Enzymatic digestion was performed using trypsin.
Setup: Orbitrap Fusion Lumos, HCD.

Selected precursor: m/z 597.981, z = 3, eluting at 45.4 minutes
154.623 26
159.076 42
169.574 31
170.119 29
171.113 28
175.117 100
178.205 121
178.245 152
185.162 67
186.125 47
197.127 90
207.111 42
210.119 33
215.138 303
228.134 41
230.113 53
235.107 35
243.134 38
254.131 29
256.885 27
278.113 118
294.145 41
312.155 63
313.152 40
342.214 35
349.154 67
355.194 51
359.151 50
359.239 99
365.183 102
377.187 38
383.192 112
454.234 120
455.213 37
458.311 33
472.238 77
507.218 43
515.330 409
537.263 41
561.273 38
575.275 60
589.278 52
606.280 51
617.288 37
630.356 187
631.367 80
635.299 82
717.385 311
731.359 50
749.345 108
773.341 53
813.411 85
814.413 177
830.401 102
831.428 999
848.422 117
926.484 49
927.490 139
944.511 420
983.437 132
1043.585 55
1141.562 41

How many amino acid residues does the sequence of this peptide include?
Residues: 17.

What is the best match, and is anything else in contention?
EISAAYNVLNSDGVALR (secure)

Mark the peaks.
{"831.428": "y8", "944.511": "y9", "515.330": "y5", "717.385": "y7", "215.138": "a2", "630.356": "y6", "814.413": "y8-NH3", "927.490": "y9-NH3", "454.234": "b5-H2O", "278.113": "internal YN", "848.422": "b8", "383.192": "b4-H2O", "749.345": "b7", "830.401": "b8-H2O", "175.117": "y1", "359.239": "y3", "813.411": "y8-H2O", "635.299": "b6", "472.238": "b5", "312.155": "b3-H2O", "1043.585": "y10", "230.113": "internal SAA", "207.111": "internal AY-CO", "159.076": "internal SA", "228.134": "internal LN", "243.134": "b2", "617.288": "b6-H2O", "235.107": "internal AY", "342.214": "y3-NH3", "458.311": "y4", "171.113": "internal VA"}

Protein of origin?
Putative peroxiredoxin ycf42 (ycf42, Q1XDL4, Pyropia yezoensis), residues 112 to 128; number of other genes with the same peptide: 1.

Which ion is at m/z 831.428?
m/z 831.428 corresponds to y8, i.e. the last 8 residues (NSDGVALR), charge 1+.

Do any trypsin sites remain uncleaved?
Zero missed sites.

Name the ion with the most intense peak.
The ion y8 accounts for m/z 831.428: the last 8 residues (NSDGVALR), charge 1+.